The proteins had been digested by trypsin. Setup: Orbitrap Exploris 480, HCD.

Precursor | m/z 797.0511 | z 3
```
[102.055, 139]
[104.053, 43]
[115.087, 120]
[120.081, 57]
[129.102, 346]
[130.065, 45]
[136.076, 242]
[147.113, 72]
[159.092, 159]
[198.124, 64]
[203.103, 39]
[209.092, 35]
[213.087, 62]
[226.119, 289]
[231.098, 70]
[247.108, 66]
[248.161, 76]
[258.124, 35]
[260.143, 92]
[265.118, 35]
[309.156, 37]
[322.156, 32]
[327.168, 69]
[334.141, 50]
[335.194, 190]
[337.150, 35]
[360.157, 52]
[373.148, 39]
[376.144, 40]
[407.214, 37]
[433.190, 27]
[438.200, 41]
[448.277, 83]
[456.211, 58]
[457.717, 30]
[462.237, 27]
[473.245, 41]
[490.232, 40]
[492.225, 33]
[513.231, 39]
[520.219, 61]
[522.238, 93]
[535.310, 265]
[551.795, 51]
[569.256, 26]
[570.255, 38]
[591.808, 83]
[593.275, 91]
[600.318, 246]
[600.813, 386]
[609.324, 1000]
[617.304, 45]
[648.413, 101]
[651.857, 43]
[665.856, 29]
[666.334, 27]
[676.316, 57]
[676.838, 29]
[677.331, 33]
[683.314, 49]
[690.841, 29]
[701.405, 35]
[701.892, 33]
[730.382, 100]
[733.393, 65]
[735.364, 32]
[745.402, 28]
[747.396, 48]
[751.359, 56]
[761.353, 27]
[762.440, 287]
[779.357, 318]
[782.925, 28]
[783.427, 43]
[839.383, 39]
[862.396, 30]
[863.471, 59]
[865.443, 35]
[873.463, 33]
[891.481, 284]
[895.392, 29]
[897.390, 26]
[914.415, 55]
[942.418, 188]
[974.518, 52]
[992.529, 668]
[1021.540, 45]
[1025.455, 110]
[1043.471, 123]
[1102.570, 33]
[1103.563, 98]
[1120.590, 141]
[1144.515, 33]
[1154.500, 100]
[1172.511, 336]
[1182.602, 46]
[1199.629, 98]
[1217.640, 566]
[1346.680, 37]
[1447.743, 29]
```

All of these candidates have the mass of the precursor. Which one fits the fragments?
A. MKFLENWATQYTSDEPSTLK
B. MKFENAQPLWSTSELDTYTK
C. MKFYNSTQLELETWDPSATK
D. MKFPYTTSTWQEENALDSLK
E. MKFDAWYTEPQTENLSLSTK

Choice E (MKFDAWYTEPQTENLSLSTK). Looking at matched b and y ions, we get 4 for A, 5 for B, 4 for C, 3 for D and 21 for E.

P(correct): 0.99
Explained peaks:
- 609.324: y11++
- 992.529: y9
- 1217.640: y11
- 600.813: y11-NH3++
- 129.102: y1-H2O
- 1172.511: b9
- 779.357: b6
- 226.119: PQ internal
- 762.440: y7
- 891.481: y8
- 535.310: y5
- 600.318: y11-H2O++
- 136.076: immonium Y
- 335.194: y3
- 942.418: b7
- 1120.590: y10
- 102.055: immonium E
- 1043.471: b8
- 1025.455: b8-H2O
- 1154.500: b9-H2O
- 1103.563: y10-NH3
- 1199.629: y11-H2O
- 522.238: b4
- 260.143: b2
- 593.275: b5
- 448.277: y4
- 248.161: y2
- 147.113: y1
- 231.098: TE internal
- 327.168: PQT internal
- 247.108: YT-H2O internal
- 198.124: PQ-CO internal
- 213.087: TE-H2O internal
- 520.219: FDAW internal
- 456.211: TEPQ internal
- 120.081: immonium F
- 751.359: a6
- 974.518: y9-H2O
- 551.795: y10-H2O++
- 334.141: FDA internal
- 104.053: immonium M
- 513.231: b8-H2O++
- 203.103: TE-CO internal
- 570.255: PQTEN internal
- 1346.680: y12
- 309.156: PQT-H2O internal
- 407.214: b3
- 258.124: AW internal
- 265.118: YT internal
- 1102.570: y10-H2O
- 1144.515: a9
- 873.463: y8-H2O
- 1447.743: y13
- 761.353: b6-H2O
- 462.237: KFDA internal